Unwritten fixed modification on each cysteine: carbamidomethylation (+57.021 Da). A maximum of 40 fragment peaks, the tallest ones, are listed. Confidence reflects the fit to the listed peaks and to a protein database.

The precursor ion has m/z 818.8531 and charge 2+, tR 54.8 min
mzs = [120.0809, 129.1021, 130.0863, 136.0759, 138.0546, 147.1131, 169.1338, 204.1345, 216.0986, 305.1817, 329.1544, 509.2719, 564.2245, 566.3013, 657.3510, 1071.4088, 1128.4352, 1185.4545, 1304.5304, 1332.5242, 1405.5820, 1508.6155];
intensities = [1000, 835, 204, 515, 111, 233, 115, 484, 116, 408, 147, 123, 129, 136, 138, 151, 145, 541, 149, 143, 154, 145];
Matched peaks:
  147.1131 y1
  204.1345 y2
  305.1817 y3
  509.2719 y5
  329.1544 b3
  1071.4088 b8
  1128.4352 b9
  1185.4545 b10
  1332.5242 b11
  129.1021 y1-H2O
  130.0863 y1-NH3
  1304.5304 a11
  120.0809 immonium F
Likeliest peptide: RGDQCFCFGGFTGK
Posterior probability: 0.99
Error: -0.4 ppm
Explained intensity: 75%
Backbone bonds with an ion: 7 of 13
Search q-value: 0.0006
Precursor neutral mass: 1635.692 Da
Order not fixed by the main ion series: R1-D3, Q4-F8

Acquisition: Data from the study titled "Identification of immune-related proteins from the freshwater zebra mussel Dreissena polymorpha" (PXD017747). organism=Dreissena polymorpha. Digest: trypsin. The mass spectrometer was Q Exactive HF.